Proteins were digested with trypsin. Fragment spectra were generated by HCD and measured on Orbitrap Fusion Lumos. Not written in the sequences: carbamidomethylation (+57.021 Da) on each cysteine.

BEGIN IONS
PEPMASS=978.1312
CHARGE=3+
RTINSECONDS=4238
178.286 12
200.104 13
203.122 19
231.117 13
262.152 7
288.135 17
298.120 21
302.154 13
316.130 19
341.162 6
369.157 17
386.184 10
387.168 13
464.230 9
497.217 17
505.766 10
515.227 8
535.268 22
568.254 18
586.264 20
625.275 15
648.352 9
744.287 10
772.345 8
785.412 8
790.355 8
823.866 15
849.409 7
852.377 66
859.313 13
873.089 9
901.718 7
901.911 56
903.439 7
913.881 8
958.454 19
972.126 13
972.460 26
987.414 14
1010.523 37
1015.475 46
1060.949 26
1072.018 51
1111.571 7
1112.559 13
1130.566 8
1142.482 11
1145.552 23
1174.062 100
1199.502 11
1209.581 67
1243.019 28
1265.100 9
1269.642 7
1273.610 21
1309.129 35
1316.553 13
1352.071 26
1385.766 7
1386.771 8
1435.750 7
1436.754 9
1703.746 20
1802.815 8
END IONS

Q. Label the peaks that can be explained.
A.
y22^2+	1174.062
y23^2+	1209.581
y16^2+	852.377
y17^2+	901.911
y20^2+	1072.018
y19^2+	1015.475
y9	1010.523
y25^2+	1309.129
p-NH3^3+	972.460
y21^2+	1145.552
y5	535.268
y24^2+	1273.610
b2-H2O	298.120
y16	1703.746
b5	586.264
b2	316.130
y18^2+	958.454
b5-H2O	568.254
b3-H2O	369.157
b4-H2O	497.217
a2	288.135
y15^2+	823.866
b6-H2O	625.275
internal AQ	200.104
p-H2O^3+	972.126
b10-H2O	1112.559
b3	387.168
y9^2+	505.766
internal WAQ	386.184
y4	464.230
y25^3+	873.089
y6	648.352
y24-NH3^2+	1265.100
b7-H2O	772.345
b10	1130.566
b4	515.227
y7	785.412
y17	1802.815
b7	790.355
y24^3+	849.409
y10	1111.571
y2	262.152
b8	903.439
y12	1269.642

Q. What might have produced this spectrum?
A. EWAQAGFLNIVGGCCGTTPQHIAAMSR (confident, 99%)